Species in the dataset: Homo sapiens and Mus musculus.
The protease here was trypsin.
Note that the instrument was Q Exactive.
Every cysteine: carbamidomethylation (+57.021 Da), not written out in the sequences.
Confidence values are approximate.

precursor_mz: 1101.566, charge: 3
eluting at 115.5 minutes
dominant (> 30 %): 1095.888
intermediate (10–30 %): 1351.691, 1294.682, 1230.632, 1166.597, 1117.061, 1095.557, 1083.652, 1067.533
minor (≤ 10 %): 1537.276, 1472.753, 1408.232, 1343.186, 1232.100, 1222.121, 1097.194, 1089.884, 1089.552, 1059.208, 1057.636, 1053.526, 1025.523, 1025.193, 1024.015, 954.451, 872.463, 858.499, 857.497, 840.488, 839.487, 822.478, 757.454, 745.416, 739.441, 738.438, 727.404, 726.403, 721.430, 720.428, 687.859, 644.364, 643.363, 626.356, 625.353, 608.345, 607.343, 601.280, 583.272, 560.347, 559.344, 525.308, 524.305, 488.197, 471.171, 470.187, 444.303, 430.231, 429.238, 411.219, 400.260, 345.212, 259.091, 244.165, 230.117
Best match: QTEELNKQVVSSSEQLQSCQAEIIELRR
Conf.: 0.99
Not ruled out: none in contention
Formula: C136H232N42O51S; Matched intensity: 63%; Bond coverage: 14 of 27; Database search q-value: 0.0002; Residues the ladder does not order: Q1-T2, S12-E14, Q15-Q17, S18-E22, I23-E25, L26-R28
Matched peaks: 444.303 is y3 +LRR | 400.260 is y6++ +IIE | 687.859 is y11++ | 872.463 is y14++ +QLQ | 1024.015 is y17++ +SSE | 1067.533 is y18++ +S | 1117.061 is y19++ +V | 1166.597 is y20++ +V | 1230.632 is y21++ +Q | 1294.682 is y22++ +K | 1351.691 is y23++ +N | 1408.232 is y24++ +L | 1472.753 is y25++ +E | 1537.276 is y26++ +E | 1025.193 is y26+++ | 230.117 is b2 +QT | 488.197 is b4 +EE | 601.280 is b5 +L | 1222.121 is y21-NH3++ | 1343.186 is y23-NH3++ | 470.187 is b4-H2O | 471.171 is b4-NH3 | 583.272 is b5-H2O | 954.451 is b8-NH3 | 1053.526 is b9-NH3 | 1095.557 is p-H2O+++ | 1095.888 is p-NH3+++ | 259.091 is internal EE | 1025.523 is y26+++ isotope